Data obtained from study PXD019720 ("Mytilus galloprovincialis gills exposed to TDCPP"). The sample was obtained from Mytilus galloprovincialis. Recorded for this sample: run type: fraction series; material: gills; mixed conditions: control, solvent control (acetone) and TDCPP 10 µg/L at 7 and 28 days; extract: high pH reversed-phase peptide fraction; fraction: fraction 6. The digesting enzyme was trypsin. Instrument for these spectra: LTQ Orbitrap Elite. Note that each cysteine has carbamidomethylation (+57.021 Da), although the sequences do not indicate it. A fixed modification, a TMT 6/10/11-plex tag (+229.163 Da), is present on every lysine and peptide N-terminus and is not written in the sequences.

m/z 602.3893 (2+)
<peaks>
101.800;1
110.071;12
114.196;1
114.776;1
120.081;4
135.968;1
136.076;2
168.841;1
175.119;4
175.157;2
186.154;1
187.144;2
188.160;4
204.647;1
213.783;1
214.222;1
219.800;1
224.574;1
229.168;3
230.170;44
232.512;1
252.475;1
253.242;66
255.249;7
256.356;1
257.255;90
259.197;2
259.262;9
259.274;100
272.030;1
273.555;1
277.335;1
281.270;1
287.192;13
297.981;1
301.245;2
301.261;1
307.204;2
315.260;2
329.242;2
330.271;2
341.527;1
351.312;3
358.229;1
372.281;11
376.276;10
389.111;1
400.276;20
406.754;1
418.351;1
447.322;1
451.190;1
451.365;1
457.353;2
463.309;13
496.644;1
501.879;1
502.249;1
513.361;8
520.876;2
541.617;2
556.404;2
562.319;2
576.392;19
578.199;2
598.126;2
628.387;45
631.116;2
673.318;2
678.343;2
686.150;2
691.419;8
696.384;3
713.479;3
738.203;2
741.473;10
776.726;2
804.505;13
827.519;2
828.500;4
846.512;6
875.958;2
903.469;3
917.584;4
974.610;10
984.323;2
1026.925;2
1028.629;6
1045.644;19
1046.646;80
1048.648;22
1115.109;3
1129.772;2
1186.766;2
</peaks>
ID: GILDLSK
Match confidence: about even
Could also be: GILDISK (about even)
The I/L forms fit the peaks equally well.
Observed mass: 1202.764 Da
Peak labels (first sequence): tag ion = 230.170, a1+ = 259.197, b1+ = 287.192, a2+ = 372.281, y1+ = 376.276, b2+ = 400.276, y2+ = 463.309, b3+ = 513.361, y3+ = 576.392, b4+ = 628.387, y4+ = 691.419, a5+ = 713.479, b5+ = 741.473, y5+ = 804.505, b6+ = 828.500, y6+ = 917.584